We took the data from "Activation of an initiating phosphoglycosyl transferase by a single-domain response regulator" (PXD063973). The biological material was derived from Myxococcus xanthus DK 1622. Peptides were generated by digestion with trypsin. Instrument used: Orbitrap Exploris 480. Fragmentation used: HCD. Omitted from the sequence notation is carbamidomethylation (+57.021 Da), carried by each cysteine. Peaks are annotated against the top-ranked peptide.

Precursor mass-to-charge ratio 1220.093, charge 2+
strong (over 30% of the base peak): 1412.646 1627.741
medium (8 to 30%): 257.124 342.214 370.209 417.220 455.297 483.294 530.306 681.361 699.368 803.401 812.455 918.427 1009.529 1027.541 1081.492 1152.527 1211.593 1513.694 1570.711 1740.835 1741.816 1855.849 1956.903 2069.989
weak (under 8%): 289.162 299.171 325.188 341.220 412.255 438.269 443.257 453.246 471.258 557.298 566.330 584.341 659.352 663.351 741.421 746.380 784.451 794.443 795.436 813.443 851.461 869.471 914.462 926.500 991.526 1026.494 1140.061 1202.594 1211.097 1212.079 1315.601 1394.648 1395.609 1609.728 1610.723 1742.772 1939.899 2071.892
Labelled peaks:
257.124  b4
289.162  y2
299.171  internal-AGGI
341.220  internal-GGIL
342.214  a5
370.209  b5
417.220  y3
455.297  a6
483.294  b6
530.306  y4
566.330  b7-H2O
584.341  b7
659.352  y5
681.361  b8-H2O
699.368  b8
746.380  y6
794.443  b9-H2O
803.401  y7
812.455  b9
851.461  b10-H2O
869.471  b10
918.427  y8
926.500  b11
1009.529  b12-H2O
1026.494  y19-H2O++
1027.541  b12
1081.492  y9
1140.061  y22-H2O++
1152.527  y10
1211.097  precursor-H2O++
1211.593  precursor-NH3++
1315.601  y11
1394.648  y12-H2O
1395.609  y12-NH3
1412.646  y12
1513.694  y13
1570.711  y14
1609.728  y15-H2O
1610.723  y15-NH3
1627.741  y15
1740.835  y16
1855.849  y17
1956.903  y18
2069.989  y19
Peptide: AAGGILTDLGGTPYAYDGSELQNR
Est. probability: 99%
Not ruled out: nothing close
PTMs: none
Chemical formula: C105H163N29O38
Matched intensity: 86%
Observed mass: 2438.171 Da
Stretches of unproven order: A1-G4, N23-R24